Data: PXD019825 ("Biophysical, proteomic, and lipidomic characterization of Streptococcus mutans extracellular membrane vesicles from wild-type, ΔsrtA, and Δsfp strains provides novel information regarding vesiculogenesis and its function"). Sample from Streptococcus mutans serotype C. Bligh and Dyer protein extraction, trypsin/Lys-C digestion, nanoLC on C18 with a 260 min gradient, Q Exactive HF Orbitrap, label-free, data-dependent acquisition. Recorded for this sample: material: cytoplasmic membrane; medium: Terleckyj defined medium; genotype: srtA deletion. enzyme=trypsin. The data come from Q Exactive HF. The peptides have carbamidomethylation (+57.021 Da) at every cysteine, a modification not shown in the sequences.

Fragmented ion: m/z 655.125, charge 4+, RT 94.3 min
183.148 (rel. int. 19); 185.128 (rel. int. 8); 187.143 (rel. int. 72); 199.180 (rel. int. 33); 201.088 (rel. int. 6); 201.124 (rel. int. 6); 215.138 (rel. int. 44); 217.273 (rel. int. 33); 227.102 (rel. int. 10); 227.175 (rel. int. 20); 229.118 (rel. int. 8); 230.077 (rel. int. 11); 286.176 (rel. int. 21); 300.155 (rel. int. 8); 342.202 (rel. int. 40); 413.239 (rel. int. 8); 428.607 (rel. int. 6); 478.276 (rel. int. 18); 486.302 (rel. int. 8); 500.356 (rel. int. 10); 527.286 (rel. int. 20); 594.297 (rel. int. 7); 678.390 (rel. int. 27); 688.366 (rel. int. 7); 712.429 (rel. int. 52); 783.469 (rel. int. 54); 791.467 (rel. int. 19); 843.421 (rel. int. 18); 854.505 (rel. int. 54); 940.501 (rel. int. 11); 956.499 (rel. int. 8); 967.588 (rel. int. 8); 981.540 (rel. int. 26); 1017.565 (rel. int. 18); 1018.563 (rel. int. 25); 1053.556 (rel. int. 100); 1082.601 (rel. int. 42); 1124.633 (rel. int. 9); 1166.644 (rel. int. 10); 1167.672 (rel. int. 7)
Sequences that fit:
1. TLALTGDKTGPLIGIIPITEHLSEK - 90%
PTMs: none; Elemental formula: C118H201N29O37; Calculated monoisotopic mass: 2616.4738 Da; Protein match: Cys-tRNA(Pro)/Cys-tRNA(Cys) deacylase (IGS65_004535, A0AAX1K4T4); Position in protein: 47-71; Organism: Streptococcus mutans; Order not shown by the fragments: T1-L2, L4-I15, T19-K25
Matched peaks: 187.143 [a2]; 215.138 [b2]; 286.176 [b3]; 527.286 [y9^2]; 843.421 [y7]; 940.501 [b10-18]; 956.499 [y8]; 1053.556 [y9]; 1166.644 [y10]